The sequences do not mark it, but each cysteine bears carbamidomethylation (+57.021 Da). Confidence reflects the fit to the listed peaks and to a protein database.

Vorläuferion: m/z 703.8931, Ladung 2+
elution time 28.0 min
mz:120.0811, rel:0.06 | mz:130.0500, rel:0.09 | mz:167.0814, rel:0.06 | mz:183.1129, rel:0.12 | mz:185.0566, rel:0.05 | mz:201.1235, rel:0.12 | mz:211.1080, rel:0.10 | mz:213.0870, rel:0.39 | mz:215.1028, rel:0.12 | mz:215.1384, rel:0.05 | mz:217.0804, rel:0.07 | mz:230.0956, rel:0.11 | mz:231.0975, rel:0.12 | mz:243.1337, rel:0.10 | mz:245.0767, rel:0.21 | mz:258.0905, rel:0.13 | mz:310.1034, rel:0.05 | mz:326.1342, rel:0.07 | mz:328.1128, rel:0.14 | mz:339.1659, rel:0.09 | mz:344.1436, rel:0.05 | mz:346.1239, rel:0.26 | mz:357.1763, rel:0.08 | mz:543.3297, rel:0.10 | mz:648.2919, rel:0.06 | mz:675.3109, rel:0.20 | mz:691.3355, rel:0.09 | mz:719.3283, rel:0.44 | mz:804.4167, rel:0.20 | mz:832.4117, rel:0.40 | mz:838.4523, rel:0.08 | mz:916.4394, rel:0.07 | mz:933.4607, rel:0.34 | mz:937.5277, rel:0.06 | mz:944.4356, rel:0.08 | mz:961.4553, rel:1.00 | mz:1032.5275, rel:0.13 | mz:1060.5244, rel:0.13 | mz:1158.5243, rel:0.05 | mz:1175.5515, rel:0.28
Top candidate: EVQLVAHSPWLK (75%)
Neutral mass: 1405.772 Da
Fragment assignments: 201.1235 a2+, 211.1080 b2-H2O+, 339.1659 b3-H2O+, 357.1763 b3+, 543.3297 y4+, 838.4523 y7+, 937.5277 y8+

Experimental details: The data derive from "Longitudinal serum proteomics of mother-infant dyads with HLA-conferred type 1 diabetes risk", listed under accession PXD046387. The origin of the sample is Homo sapiens. Serum proteomes were profiled longitudinally in mother-infant dyads with HLA-conferred type 1 diabetes susceptibility, where infants were weaned to extensively hydrolyzed or regular infant formula. Maternal samples were taken in pregnancy, at delivery and postpartum, and infant samples from cord blood onward, to study feeding effects, dyad correlations and perinatal and age-related changes. Sample conditions: material: serum; clinical group: HLA-conferred type 1 diabetes risk. The protease here was trypsin. Which instrument and fragmentation? Q Exactive HF and HCD.